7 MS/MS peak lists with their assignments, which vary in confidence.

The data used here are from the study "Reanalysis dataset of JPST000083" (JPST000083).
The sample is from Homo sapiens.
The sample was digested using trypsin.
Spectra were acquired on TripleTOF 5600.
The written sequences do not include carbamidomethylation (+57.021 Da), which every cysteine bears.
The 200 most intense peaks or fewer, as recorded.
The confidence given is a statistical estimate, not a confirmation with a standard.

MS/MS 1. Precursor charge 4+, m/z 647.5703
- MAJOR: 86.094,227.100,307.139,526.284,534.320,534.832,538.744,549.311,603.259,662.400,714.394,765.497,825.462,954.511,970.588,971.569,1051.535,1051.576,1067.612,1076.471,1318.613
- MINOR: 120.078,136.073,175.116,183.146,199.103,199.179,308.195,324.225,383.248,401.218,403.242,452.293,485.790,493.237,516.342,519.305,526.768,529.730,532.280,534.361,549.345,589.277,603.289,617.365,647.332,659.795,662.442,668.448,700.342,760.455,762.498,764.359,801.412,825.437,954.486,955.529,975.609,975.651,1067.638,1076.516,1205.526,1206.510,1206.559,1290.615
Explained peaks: 175.116 -> y(1); 549.311 -> y(4); 662.400 -> y(5); 825.462 -> y(6); 954.511 -> y(7); 1051.576 -> y(8); 526.284 -> y(8)^2; 403.242 -> b(3); 532.280 -> y(4)-NH3; 120.078 -> b(2)-NH3^2; 714.394 -> b(6)-CH4SO; 764.359 -> internal PEYLNF; 86.094 -> L/I immonium; 136.073 -> Y immonium
Interpretation: RVFIM(+15.99)DNCEELIPEYLNFIR (confidence 0.90)
From protein: Heat shock protein HSP 90-alpha (HSP90AA1, P07900)

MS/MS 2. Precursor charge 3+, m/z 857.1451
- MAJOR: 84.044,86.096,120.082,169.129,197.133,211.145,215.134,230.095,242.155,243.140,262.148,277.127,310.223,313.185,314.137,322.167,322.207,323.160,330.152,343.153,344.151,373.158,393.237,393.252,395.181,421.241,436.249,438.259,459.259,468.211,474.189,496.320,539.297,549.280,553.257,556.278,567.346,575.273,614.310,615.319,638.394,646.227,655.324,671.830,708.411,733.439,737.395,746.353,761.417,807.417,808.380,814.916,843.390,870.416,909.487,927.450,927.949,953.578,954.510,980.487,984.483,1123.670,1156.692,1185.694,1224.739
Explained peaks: 496.320 -> y(4); 567.346 -> y(5); 638.394 -> y(6); 953.578 -> y(9); 1123.670 -> y(11); 1224.739 -> y(12); 954.510 -> y(19)^2; 421.241 -> b(4); 84.044 -> a(1); 86.096 -> L/I immonium
Interpretation: (-17.03)-QIPVLQTNNGPSLTGLTTIAAHLVK (confidence 0.90)
From protein: Eukaryotic translation elongation factor 1 epsilon-1 (EEF1E1, O43324)

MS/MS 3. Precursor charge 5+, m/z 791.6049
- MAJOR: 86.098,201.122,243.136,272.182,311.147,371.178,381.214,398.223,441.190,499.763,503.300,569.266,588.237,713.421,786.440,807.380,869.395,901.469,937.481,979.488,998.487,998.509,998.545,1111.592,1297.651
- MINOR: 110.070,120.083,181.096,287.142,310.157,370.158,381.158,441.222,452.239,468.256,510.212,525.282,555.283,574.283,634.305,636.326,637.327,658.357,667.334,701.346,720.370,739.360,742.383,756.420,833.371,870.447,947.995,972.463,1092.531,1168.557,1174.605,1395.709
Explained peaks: 786.440 -> y(7); 901.469 -> y(8); 998.509 -> y(9); 499.763 -> y(9)^2; 1111.592 -> y(10); 947.995 -> y(17)^2; 979.488 -> b(8); 937.481 -> b(16)^2; 1174.605 -> b(10)-NH3; 441.190 -> internal MTHA; 525.282 -> internal QWLP; 86.098 -> L/I immonium; 110.070 -> H immonium; 120.083 -> F immonium
Interpretation: KNTPFLYDLVMTHALEWPSLTAQWLPDVTRPEGK (confidence 0.60); or other (confidence 0.40)

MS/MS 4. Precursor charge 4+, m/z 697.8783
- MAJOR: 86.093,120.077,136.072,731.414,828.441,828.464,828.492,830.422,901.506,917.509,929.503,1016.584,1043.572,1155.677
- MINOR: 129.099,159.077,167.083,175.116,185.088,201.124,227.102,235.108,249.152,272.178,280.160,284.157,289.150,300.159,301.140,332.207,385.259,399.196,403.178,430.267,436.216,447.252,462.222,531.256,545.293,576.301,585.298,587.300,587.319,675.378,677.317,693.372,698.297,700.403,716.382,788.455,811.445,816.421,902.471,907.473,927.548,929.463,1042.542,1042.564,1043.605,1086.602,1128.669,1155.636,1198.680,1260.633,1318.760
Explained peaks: 175.116 -> y(1); 731.414 -> y(7); 828.464 -> y(8); 1198.680 -> y(12); 587.319 -> b(5); 716.382 -> b(6); 830.422 -> b(7); 929.503 -> b(8); 1042.564 -> b(9); 1155.636 -> b(10); 811.445 -> y(8)-NH3; 693.372 -> prec-H2O^4
Interpretation: YGIRPENVIIYGQSIGTVPSVDLAAR (confidence 0.90)
From protein: Alpha/beta hydrolase domain-containing protein 17B (ABHD17B, Q5VST6)

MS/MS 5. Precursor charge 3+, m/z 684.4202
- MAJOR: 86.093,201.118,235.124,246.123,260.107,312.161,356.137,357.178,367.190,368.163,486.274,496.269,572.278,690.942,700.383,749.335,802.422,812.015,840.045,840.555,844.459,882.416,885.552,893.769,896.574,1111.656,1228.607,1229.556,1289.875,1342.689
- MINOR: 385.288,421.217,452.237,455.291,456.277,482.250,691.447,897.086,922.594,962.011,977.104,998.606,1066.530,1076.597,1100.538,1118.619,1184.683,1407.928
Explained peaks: 998.606 -> y(9); 690.942 -> y(12)^2; 896.574 -> y(16)^2; 260.107 -> b(2); 691.447 -> y(12)^2 13C
Interpretation: VCIGQILRIIQLLGTTPR (confidence 0.60); or other (confidence 0.40)

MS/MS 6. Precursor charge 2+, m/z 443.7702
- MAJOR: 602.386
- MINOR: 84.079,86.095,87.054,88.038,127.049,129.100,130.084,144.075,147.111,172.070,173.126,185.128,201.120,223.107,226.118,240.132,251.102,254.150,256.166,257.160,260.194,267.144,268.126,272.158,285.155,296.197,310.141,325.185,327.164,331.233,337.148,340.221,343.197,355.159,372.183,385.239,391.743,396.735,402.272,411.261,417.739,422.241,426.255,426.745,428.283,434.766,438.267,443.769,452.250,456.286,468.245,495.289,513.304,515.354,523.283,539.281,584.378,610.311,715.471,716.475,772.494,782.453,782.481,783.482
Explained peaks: 147.111 -> y(1); 260.194 -> y(2); 331.233 -> y(3); 402.272 -> y(4); 515.354 -> y(5); 602.386 -> y(6); 715.471 -> y(7); 772.494 -> y(8); 172.070 -> b(2); 285.155 -> b(3); 372.183 -> b(4); 130.084 -> y(1)-NH3; 385.239 -> y(4)-NH3; 584.378 -> y(6)-H2O; 267.144 -> b(3)-H2O; 268.126 -> b(3)-NH3; 355.159 -> b(4)-NH3; 468.245 -> b(5)-NH3; 539.281 -> b(6)-NH3; 610.311 -> b(7)-NH3; 87.054 -> a(1); 144.075 -> a(2); 257.160 -> a(3); 434.766 -> prec-H2O^2; 443.769 -> prec^2; 185.128 -> internal LA; 254.150 -> internal SLA-H2O; 256.166 -> internal LAA; 272.158 -> internal SLA; 343.197 -> internal SLAA; 84.079 -> K-NH3 immonium; 86.095 -> L/I immonium; 716.475 -> y(7) 13C
Interpretation: NGLSLAALK (confidence 0.99)
From protein: Histone H1.5 (H1-5, P16401)

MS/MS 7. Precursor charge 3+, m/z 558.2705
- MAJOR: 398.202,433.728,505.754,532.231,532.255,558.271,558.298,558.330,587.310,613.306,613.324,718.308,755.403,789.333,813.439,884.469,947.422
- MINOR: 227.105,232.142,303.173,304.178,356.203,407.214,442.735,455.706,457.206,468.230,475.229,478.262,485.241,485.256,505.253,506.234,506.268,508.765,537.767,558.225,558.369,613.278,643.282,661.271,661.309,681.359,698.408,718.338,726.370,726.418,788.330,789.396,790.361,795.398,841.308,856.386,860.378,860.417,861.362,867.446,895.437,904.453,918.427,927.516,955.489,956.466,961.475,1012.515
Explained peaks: 232.142 -> y(2); 303.173 -> y(3); 475.229 -> y(5); 532.255 -> y(6); 718.308 -> y(8); 789.333 -> y(9); 860.378 -> y(10); 947.422 -> y(11); 506.234 -> y(16)^3; 356.203 -> b(3); 485.241 -> b(4); 613.306 -> b(5); 407.214 -> b(7)^2; 884.469 -> b(8); 442.735 -> b(8)^2; 955.489 -> b(9); 1012.515 -> b(10); 457.206 -> y(5)-H2O; 643.282 -> y(7)-H2O; 795.398 -> b(7)-H2O; 398.202 -> b(7)-H2O^2; 867.446 -> b(8)-NH3; 433.728 -> b(8)-H2O^2; 558.271 -> prec^3; 304.178 -> y(3) 13C
Interpretation: RQAEQLSAAGEGGDAGR (confidence 0.99)
From protein: RNA-binding protein PNO1 (PNO1, Q9NRX1)